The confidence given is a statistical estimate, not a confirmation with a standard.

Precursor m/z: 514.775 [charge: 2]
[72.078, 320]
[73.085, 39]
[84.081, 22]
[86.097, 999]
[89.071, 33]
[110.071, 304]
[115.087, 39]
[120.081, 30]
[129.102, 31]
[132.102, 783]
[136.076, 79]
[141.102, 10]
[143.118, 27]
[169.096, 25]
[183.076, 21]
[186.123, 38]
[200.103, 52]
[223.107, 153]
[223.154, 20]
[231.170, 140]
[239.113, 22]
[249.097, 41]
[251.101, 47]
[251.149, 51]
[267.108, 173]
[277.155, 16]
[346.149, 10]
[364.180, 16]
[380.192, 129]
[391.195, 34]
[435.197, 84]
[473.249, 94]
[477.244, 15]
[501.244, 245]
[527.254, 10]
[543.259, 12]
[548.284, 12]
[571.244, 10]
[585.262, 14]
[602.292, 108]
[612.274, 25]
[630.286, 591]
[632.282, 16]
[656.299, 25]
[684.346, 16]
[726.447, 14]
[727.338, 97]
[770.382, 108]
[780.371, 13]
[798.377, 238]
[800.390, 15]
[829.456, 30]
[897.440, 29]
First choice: SYLHEPAVL, probability 99%
Elemental formula: C48H73N11O14
Intensity explained: 84%
Backbone bonds with an ion: 6 of 8
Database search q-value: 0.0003
Observed mass: 1027.535 Da
Order taken from the database: S1-Y2, L3-H4
Peak labels:
86.097  immonium L/I
110.071  immonium H
132.102  y1
136.076  immonium Y
141.102  internal-PA-CO
169.096  internal-PA
223.107  a2
223.154  internal-LH-CO
231.170  y2
239.113  internal-HE-CO
249.097  internal-HE-H2O
251.101  b2
251.149  internal-LH
267.108  internal-HE
277.155  internal-YL
380.192  internal-LHE
435.197  internal-HEPA
473.249  a4
477.244  internal-LHEP
501.244  b4
602.292  a5
612.274  b5-H2O
630.286  b5
727.338  b6
770.382  a7
780.371  b7-H2O
798.377  b7
897.440  b8

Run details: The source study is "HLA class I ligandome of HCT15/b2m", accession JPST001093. The sample was sourced from Homo sapiens. Which protease was used? None; the peptides were measured undigested. Data were collected on Q Exactive.